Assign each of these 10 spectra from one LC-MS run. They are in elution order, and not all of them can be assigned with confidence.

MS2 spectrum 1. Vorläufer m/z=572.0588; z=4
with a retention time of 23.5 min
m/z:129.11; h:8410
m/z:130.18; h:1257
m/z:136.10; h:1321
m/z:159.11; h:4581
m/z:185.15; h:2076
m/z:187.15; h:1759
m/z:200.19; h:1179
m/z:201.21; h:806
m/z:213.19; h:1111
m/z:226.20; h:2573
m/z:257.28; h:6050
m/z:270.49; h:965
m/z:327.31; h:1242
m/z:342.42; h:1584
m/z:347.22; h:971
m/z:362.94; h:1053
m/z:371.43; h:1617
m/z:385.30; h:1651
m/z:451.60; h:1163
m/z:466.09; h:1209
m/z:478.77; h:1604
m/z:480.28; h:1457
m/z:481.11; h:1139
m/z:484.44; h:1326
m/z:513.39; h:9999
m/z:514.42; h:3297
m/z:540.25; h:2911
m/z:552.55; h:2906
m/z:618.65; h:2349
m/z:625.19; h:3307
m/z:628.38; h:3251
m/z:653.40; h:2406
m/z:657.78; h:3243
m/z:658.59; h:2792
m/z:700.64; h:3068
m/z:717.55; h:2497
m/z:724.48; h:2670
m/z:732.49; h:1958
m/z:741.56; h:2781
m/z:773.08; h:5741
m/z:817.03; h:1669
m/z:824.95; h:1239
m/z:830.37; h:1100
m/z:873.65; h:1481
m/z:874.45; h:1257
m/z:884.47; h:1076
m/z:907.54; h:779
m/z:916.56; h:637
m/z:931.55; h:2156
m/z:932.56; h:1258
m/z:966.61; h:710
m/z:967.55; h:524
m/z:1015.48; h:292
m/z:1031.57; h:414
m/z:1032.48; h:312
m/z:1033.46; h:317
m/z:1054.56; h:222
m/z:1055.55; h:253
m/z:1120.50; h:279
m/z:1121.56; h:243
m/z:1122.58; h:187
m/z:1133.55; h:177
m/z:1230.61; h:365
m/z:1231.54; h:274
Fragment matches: 129.11 y1-H2O; 159.11 a2; 187.15 b2; 257.28 y4^2; 327.31 b6^2; 362.94 b7^2; 371.43 y6^2; 478.77 y12^3; 513.39 y4; 514.42 y4 isotope; 540.25 b5; 625.19 y17-H3PO4^3 or y16^3; 628.38 y5; 653.40 b6; 657.78 y17^3; 700.64 y18^3; 717.55 y12^2; 724.48 b7; 732.49 y13-H3PO4^2; 741.56 y6; 773.08 b14^2; 817.03 y14^2; 873.65 y15^2; 966.61 y8; 967.55 y8 isotope; 1133.55 y9
Assignment: SVKPQLAQGRSS(ph)PQLDPLRK
Confidence: 85%
Lower-ranked matches: SVKPQLAQGRS(ph)SPQLDPLRK - 10%

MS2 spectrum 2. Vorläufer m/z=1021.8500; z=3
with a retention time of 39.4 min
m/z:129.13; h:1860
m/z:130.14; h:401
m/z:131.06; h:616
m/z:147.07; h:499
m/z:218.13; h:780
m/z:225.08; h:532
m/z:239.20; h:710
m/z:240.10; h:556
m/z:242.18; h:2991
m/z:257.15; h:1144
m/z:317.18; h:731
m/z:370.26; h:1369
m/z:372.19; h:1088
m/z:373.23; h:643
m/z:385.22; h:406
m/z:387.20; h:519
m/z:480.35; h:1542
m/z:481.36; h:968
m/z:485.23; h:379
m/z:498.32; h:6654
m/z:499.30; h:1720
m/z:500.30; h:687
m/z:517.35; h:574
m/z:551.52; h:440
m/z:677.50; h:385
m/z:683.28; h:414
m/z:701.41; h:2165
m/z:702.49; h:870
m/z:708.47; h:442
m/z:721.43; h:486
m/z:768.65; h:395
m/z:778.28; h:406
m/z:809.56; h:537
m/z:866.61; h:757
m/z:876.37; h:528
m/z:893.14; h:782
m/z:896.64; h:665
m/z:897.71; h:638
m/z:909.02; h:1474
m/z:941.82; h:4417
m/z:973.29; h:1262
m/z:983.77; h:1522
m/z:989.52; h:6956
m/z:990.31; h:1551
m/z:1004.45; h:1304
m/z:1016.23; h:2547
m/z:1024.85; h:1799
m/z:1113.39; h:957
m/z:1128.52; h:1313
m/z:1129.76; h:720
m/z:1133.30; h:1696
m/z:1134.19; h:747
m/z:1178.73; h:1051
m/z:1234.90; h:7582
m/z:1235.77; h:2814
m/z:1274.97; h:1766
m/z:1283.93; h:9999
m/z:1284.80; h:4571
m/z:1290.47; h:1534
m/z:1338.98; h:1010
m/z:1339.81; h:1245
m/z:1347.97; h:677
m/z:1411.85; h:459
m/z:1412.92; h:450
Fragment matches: 129.13 y1-H2O; 147.07 y1; 218.13 y2; 225.08 b2-NH3; 242.18 b2; 317.18 y3; 370.26 b3; 480.35 b4-H2O; 498.32 b4; 499.30 b4 isotope; 517.35 y5; 683.28 y7-H2O; 701.41 y7; 702.49 y7 isotope; 708.47 b6; 778.28 y16-H3PO4^2; 809.56 b7; 896.64 b8; 909.02 y28-H3PO4^3; 941.82 y28^3; 973.29 b29^3; 989.52 precursor-H3PO4^3; 1004.45 y10-H2O; 1016.23 precursor-H2O^3; 1128.52 y23^2; 1133.30 b23-H3PO4^2; 1178.73 y24^2; 1234.90 y25^2 or y26-H3PO4^2; 1283.93 y26^2; 1347.97 y27^2; 1411.85 y28^2
Assignment: LQKQPLTSPGSVSSSRDSSVPGS(ph)PSSIVAK
Confidence: 60%
Lower-ranked matches: anything else - 40%

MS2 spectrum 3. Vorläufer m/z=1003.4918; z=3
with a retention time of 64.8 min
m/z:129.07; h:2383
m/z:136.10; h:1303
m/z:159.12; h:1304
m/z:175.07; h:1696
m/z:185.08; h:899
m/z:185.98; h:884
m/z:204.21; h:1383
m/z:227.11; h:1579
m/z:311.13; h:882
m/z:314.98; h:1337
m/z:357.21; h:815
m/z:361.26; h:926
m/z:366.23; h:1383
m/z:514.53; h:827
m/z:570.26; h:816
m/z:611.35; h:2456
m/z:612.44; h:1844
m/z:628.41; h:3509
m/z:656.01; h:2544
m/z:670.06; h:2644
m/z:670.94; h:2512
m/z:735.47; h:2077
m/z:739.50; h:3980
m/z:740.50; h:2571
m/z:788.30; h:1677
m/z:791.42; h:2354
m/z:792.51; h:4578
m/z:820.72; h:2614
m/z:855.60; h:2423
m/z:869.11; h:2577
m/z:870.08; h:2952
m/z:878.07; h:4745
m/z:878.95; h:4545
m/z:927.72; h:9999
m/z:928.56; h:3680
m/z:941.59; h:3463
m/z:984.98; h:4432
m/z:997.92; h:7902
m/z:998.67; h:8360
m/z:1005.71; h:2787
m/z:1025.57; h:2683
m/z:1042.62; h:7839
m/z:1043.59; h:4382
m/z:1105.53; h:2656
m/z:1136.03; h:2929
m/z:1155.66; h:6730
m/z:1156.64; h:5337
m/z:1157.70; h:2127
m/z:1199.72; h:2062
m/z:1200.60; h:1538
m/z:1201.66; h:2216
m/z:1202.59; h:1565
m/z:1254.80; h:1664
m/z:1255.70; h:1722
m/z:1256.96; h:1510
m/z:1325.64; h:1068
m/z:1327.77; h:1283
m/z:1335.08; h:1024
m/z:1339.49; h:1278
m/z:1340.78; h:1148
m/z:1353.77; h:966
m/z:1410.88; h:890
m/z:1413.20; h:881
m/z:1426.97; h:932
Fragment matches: 175.07 y1; 514.53 y4; 611.35 y5; 670.06 b12^2; 735.47 b13^2; 739.50 y6; 792.51 b14^2; 820.72 b15^2; 869.11 b16-H2O^2; 878.07 b16^2; 927.72 b17^2; 941.59 y8; 997.92 precursor-H2O^3; 1025.57 y9-NH3 or b19-H2O^2; 1042.62 y9; 1043.59 y9 isotope; 1155.66 y10; 1156.64 y10 isotope; 1199.72 b22^2; 1201.66 b11; 1202.59 b11 isotope; 1254.80 y11; 1255.70 y22^2
Assignment: CLD(-h2o)GQPM(ox)KCNLHMNGNVITSDQPILLR
Confidence: 85%
Lower-ranked matches: anything else - 15%

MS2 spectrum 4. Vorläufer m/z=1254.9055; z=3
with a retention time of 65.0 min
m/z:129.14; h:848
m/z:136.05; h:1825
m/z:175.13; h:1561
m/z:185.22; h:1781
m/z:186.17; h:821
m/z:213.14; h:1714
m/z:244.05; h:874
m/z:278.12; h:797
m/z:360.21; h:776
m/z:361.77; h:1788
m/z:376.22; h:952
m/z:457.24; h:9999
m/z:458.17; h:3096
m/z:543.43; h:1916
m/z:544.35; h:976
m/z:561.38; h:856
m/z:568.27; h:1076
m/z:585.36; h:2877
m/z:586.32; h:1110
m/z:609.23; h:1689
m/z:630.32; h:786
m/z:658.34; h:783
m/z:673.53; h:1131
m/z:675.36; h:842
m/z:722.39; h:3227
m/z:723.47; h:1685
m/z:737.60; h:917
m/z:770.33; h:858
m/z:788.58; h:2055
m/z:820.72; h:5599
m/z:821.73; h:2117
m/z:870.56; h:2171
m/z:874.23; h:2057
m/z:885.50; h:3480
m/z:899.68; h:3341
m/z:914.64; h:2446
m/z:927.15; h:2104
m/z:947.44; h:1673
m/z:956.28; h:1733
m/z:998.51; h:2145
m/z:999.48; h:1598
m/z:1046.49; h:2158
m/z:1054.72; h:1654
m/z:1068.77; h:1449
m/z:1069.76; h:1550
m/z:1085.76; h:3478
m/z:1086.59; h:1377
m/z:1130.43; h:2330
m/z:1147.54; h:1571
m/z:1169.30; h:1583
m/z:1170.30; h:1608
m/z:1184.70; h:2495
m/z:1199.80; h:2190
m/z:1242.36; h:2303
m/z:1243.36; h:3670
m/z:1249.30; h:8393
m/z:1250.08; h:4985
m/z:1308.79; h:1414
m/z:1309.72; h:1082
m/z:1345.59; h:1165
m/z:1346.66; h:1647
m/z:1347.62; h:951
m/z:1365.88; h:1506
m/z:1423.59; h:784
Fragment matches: 136.05 Y immonium; 175.13 y1; 185.22 a2; 213.14 b2; 360.21 y3; 361.77 y6^2; 376.22 b3; 457.24 y4; 458.17 y4 isotope; 561.38 b5; 568.27 y5-NH3; 585.36 y5; 586.32 y5 isotope; 658.34 b6-NH3; 673.53 y11^2; 675.36 b6; 722.39 y6; 723.47 y6 isotope; 770.33 b13^2; 885.50 y7; 899.68 b15^2; 956.28 b16^2; 998.51 y8; 999.48 y8 isotope; 1085.76 y9; 1086.59 y9 isotope; 1147.54 b10; 1169.30 y19^2; 1345.59 y11; 1365.88 y22^2; 1423.59 y23^2
Assignment: VLYNANKNDDYDNEEILTYEEMSLYHQPANR isolated at M+1
Confidence: 60%
Lower-ranked matches: VLYNANKNDDYDN(deam)EEILTYEEMSLYHQPANR - 15%; anything else - 25%

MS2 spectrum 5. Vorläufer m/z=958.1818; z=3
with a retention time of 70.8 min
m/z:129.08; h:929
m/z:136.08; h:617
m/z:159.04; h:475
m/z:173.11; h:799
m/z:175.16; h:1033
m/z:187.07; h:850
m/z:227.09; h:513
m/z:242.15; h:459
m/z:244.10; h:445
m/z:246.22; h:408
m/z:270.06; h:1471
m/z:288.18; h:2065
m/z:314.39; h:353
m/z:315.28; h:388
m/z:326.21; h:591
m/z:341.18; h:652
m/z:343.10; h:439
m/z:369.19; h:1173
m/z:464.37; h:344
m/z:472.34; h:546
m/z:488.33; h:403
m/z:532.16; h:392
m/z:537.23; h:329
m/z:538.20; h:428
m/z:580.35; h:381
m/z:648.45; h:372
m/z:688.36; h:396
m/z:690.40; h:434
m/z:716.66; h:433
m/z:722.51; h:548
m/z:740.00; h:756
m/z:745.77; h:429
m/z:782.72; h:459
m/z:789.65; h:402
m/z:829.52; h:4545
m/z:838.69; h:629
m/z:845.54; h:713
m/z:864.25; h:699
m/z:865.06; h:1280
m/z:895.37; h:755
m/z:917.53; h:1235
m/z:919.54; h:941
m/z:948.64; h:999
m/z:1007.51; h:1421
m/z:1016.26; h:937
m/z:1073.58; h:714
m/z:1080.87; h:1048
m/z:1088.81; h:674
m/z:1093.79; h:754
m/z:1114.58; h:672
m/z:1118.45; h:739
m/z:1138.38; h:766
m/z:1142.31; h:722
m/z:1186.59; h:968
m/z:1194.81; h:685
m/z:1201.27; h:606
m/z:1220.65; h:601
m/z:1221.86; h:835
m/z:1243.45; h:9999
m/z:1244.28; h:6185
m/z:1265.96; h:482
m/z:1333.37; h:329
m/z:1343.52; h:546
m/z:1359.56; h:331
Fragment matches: 136.08 Y immonium; 159.04 a2; 173.11 y3^2; 175.16 y1; 187.07 b2; 270.06 b3-H2O; 288.18 y2; 369.19 b4-H2O; 648.45 y6; 829.52 y22^3; 1007.51 y9; 1080.87 y19^2; 1194.81 y21^2; 1243.45 y22^2
Assignment: GETVPLDVLQIKGEKEQPVYAMTGLR isolated at M+1
Confidence: 60%
Lower-ranked matches: GETVPLDVLQIKGEKEQPVYAMTLGR isolated at M+1 - 5%; anything else - 35%

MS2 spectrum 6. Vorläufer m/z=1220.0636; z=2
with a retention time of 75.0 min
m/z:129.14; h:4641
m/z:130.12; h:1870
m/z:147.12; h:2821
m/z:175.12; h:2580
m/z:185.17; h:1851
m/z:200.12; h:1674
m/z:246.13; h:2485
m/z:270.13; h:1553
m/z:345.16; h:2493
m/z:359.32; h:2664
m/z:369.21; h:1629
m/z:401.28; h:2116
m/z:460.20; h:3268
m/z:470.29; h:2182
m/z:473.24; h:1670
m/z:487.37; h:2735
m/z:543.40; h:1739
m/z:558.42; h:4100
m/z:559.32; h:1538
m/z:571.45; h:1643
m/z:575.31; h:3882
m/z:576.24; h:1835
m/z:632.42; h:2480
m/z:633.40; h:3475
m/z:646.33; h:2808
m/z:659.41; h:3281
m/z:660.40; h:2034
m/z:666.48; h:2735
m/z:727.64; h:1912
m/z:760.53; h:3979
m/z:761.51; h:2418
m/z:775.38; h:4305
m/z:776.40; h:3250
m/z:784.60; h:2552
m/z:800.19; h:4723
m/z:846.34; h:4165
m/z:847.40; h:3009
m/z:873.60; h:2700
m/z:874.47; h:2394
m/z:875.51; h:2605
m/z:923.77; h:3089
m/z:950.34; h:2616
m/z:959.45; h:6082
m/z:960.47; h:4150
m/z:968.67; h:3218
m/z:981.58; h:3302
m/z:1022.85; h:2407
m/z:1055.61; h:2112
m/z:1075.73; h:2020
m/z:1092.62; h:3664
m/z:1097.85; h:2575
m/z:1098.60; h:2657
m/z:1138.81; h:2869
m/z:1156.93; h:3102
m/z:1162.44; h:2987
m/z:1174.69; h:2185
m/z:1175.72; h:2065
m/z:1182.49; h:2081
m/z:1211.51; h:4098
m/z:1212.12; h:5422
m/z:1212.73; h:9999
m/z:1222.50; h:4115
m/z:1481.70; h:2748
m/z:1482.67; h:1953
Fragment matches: 129.14 y1-H2O; 147.12 y1; 246.13 y2; 345.16 b3; 359.32 y3; 460.20 b4; 470.29 y4-NH3; 487.37 y4; 558.42 y5; 559.32 y5 isotope; 575.31 b5; 576.24 b5 isotope; 646.33 b6; 659.41 y6; 760.53 y7; 761.51 y7 isotope; 775.38 b7; 846.34 b8; 873.60 y8; 959.45 b9; 960.47 b9 isotope; 1211.51 precursor-H2O^2
Assignment: KTDDDAEAICS(-h2o)M(ox)CNALTTAQIVK
Confidence: 80%
Lower-ranked matches: anything else - 20%

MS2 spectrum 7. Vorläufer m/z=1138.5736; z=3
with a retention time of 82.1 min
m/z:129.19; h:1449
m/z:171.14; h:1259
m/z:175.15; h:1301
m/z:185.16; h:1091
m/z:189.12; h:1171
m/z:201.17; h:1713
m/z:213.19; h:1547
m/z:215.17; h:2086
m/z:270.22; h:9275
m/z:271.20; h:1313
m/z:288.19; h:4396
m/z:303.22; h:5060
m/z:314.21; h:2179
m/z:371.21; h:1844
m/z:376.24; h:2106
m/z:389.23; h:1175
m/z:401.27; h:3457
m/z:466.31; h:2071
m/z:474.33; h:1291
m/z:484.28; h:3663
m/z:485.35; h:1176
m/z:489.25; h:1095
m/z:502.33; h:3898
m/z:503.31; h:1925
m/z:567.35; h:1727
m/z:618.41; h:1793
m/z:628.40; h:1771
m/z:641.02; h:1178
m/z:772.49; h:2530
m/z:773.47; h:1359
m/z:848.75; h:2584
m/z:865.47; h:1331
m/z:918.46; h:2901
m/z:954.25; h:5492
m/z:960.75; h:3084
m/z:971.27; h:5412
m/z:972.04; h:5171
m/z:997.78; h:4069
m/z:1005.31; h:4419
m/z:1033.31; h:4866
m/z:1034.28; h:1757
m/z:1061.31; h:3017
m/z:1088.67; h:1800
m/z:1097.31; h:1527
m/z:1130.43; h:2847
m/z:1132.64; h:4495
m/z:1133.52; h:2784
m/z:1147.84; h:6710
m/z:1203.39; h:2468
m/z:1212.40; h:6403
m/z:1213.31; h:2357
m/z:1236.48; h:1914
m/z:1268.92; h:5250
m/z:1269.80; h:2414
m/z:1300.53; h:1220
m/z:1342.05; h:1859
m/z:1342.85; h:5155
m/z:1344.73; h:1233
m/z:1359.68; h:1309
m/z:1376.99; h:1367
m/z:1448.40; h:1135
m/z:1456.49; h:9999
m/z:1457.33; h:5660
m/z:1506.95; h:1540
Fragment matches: 171.14 b2-H2O; 175.15 y1; 189.12 b2; 270.22 b3-H2O; 288.19 b3; 303.22 y2; 401.27 b4; 474.33 a5; 484.28 b5-H2O; 485.35 b5-H2O isotope; 502.33 b5; 618.41 y5; 772.49 y7; 773.47 y7 isotope; 954.25 y17^2; 971.27 y26^3; 997.78 y18^2; 1005.31 y27^3; 1033.31 y19^2; 1097.31 y20^2; 1130.43 y10; 1132.64 precursor-H2O^3; 1147.84 y21^2; 1212.40 y22^2; 1268.92 y23^2; 1342.05 y24^2; 1359.68 y12; 1456.49 y26^2; 1506.95 y27^2
Assignment: STVLTPMFIETQASPSILHTQTQEGPLSDQR isolated at M+1
Confidence: 85%
Lower-ranked matches: anything else - 15%

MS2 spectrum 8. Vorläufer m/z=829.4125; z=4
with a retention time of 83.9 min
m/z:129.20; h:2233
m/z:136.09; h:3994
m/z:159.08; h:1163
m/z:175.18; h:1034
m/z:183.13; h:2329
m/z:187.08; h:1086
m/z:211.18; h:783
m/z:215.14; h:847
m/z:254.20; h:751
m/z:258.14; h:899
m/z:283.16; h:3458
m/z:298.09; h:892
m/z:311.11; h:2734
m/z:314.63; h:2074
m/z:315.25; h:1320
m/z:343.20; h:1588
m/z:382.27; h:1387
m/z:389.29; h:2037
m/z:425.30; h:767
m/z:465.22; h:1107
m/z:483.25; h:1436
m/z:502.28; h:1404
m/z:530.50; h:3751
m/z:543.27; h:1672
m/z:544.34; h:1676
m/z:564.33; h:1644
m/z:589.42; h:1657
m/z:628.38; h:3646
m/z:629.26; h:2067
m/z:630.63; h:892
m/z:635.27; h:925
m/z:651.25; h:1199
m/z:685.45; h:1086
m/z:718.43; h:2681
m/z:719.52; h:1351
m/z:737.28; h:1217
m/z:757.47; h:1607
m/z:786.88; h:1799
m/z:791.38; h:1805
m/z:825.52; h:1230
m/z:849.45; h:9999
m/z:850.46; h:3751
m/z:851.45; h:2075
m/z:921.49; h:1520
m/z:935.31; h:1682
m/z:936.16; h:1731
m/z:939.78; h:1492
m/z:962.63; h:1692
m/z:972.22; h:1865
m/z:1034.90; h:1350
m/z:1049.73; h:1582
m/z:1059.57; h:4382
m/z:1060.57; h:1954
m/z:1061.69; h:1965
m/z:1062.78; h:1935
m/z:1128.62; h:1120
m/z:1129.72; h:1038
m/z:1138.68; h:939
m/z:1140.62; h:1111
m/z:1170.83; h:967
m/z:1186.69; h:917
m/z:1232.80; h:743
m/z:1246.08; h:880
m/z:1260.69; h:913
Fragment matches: 136.09 Y immonium; 283.16 a2; 311.11 b2; 315.25 y3-NH3; 382.27 b3; 389.29 y4; 425.30 y8^2; 465.22 b4-H2O; 483.25 b4; 502.28 y5; 530.50 y10^2; 564.33 b5-H2O; 589.42 y6; 718.43 y7; 719.52 y7 isotope; 849.45 y8; 850.46 y8 isotope; 962.63 y9; 1059.57 y10; 1060.57 y10 isotope; 1260.69 y12
Assignment: YFATVSGSASEANVEEKVLASNPIMESIGNAK isolated at M+1
Confidence: 85%
Lower-ranked matches: anything else - 15%

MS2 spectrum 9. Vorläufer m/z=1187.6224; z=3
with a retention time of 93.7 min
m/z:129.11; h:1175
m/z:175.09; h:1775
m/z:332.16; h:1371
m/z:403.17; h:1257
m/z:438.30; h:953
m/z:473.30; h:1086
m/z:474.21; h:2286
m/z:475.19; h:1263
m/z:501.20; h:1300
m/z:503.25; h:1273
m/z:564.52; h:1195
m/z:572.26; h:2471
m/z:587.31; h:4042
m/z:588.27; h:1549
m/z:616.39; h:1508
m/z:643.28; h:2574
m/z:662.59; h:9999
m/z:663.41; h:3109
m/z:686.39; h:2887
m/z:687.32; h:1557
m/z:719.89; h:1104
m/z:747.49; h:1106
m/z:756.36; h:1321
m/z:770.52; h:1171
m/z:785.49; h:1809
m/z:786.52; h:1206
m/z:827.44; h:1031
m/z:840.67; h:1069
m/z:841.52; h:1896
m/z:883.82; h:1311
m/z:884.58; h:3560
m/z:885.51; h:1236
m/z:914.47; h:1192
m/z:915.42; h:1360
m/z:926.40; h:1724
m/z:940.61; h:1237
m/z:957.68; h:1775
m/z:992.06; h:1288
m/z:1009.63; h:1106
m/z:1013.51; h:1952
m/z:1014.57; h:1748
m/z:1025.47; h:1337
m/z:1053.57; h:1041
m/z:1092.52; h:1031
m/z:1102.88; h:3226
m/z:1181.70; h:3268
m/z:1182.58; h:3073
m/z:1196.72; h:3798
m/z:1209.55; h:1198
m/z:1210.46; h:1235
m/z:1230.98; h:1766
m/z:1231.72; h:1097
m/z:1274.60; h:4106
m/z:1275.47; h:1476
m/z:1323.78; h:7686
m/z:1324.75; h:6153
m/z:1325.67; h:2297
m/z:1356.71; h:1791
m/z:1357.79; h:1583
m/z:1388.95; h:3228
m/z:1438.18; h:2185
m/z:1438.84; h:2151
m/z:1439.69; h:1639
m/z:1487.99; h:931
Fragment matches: 175.09 y1; 403.17 b4; 474.21 b5; 503.25 y4; 564.52 y9^2; 587.31 b6; 588.27 b6 isotope; 616.39 y5; 662.59 y11^2; 686.39 b7; 687.32 b7 isotope; 719.89 y12^2; 747.49 y6; 785.49 b8; 840.67 y14^2; 841.52 b16^2; 884.58 y7; 885.51 y7 isotope; 914.47 b9; 926.40 y24^3; 940.61 y16^2; 1013.51 y8 or b10; 1102.88 y19^2; 1181.70 precursor-H2O^3; 1274.60 y22^2 or b24^2; 1323.78 y11; 1324.75 y11 isotope; 1388.95 y24^2; 1438.18 y25^2; 1438.84 y12; 1439.69 y12 isotope; 1487.99 y26^2
Assignment: AAMEALVVEVSKQ(deam)PNIISQLDPVNEHMLNTIR
Confidence: 50%
Lower-ranked matches: AAMEALVVEVSKQPN(deam)IISQLDPVNEHMLNTIR - 35%; anything else - 15%

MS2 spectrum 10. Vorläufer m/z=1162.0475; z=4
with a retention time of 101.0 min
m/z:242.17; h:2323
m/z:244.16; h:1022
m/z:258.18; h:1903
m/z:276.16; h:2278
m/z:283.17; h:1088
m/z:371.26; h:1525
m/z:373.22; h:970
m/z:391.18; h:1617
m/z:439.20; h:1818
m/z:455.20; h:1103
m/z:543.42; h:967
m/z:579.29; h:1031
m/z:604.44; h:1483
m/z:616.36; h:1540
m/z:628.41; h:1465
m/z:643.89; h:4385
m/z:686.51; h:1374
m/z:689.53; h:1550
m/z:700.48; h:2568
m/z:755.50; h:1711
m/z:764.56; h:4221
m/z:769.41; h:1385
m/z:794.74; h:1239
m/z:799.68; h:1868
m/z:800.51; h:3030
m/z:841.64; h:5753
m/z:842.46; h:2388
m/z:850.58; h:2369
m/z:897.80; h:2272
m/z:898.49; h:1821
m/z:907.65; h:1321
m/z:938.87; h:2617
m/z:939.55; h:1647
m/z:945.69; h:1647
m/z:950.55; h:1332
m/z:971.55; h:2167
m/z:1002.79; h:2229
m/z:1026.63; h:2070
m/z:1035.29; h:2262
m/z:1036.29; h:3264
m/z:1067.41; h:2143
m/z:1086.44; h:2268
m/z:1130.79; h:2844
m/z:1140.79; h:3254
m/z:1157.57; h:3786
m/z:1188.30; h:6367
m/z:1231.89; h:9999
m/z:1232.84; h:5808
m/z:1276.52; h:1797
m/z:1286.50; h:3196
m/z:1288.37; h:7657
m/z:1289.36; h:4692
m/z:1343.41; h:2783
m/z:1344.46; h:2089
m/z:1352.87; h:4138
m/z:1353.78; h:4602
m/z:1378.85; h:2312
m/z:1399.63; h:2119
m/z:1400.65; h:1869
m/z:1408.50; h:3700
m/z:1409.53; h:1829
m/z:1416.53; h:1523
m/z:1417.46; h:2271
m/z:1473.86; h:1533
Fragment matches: 258.18 y2-H2O; 276.16 y2; 373.22 y3-H2O; 391.18 y3; 579.29 b10^2; 643.89 b11^2; 700.48 b12^2; 764.56 b13^2; 769.41 b6; 850.58 b15^2; 1002.79 y17^2; 1130.79 y19^2; 1188.30 y20^2; 1231.89 y21^2; 1286.50 b11; 1288.37 y22^2; 1352.87 y23^2; 1399.63 b12; 1400.65 b12 isotope; 1416.53 y24^2
Assignment: MEENQHSTAEELQATLQELSDQQQMVQELTAENEKLVDEK isolated at M+1
Confidence: 70%
Lower-ranked matches: MEENQHSTAEELQATLQELSDQQQMVQELTAEN(deam)EKLVDEK - 15%; anything else - 15%

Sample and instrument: organism=Mus musculus. Sample details: strain: TX1072 female embryonic stem cell line or derived clone; material: embryonic stem cell nuclear extract; extract: anti-FLAG immunoprecipitation, on-bead digest. Proteins were proteolysed with trypsin. The peptide ions were fragmented by HCD; the mass spectrometer was Orbitrap Fusion. Fragment masses are of low resolution, good to about 0.5 m/z.